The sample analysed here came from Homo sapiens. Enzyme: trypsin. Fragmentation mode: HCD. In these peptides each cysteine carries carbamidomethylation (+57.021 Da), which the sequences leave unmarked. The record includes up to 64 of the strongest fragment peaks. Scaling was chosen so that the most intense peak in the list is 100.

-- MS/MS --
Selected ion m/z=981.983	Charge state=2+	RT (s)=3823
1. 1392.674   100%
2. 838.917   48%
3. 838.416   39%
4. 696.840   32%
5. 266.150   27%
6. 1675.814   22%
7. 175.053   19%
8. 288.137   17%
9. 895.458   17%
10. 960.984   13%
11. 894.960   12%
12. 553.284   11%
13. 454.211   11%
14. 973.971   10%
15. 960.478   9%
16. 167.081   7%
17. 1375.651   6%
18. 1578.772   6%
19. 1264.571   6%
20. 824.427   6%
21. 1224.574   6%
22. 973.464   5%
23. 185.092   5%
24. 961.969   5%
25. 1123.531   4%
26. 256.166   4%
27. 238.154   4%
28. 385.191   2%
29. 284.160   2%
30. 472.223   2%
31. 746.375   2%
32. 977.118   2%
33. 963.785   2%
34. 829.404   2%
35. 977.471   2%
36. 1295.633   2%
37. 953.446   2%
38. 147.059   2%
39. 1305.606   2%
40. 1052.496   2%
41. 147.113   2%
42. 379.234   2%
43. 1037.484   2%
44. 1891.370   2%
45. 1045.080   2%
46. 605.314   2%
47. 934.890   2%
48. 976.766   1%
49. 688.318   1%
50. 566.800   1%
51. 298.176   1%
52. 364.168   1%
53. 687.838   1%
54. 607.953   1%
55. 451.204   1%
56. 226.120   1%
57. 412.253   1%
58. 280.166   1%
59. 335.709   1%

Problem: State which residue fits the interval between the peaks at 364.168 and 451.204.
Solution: Observed difference: 87.036. Matching residue: serine (S). Residue mass: 87.032.

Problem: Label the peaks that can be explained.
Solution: 147.059 -> a1 | 147.113 -> y1 | 167.081 -> internal PS-H2O | 175.053 -> b1 | 185.092 -> internal PS | 266.150 -> internal PSV-H2O | 280.166 -> internal LPS-H2O | 284.160 -> internal PSV | 288.137 -> b2 | 298.176 -> internal LPS | 364.168 -> y3 | 385.191 -> b3 | 451.204 -> y4 | 454.211 -> b4-H2O | 472.223 -> b4 | 553.284 -> b5-H2O | 687.838 -> y13-H2O(2+) | 688.318 -> y13-NH3(2+) | 696.840 -> y13(2+) | 746.375 -> y14(2+) | 829.404 -> y16-H2O(2+) | 838.416 -> y16(2+) | 838.917 -> y16(2+) M+1 | 894.960 -> y17(2+) | 895.458 -> y17(2+) M+1 | 973.464 -> parent-NH3(2+) | 973.971 -> parent-NH3(2+) M+1 | 1052.496 -> y9 | 1123.531 -> y10 | 1224.574 -> y11 | 1295.633 -> y12 | 1375.651 -> y13-NH3 | 1392.674 -> y13 | 1578.772 -> y15 | 1675.814 -> y16

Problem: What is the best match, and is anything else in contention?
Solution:
1) (carb)-MLPSVPATAVRVSCSGCK 99%

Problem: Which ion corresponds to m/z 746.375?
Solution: The peak at m/z 746.375 is assigned to y14(2+), which represents the last 14 residues (VPATAVRVSCSGCK), charge 2+.

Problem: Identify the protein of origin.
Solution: Zinc finger MYM-type protein 4 (ZMYM4, Q5VZL5), residues 328 to 345.

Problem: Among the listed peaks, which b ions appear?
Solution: b1, b2, b3 and b4.

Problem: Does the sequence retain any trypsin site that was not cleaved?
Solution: Number missed: 1, directly after R11.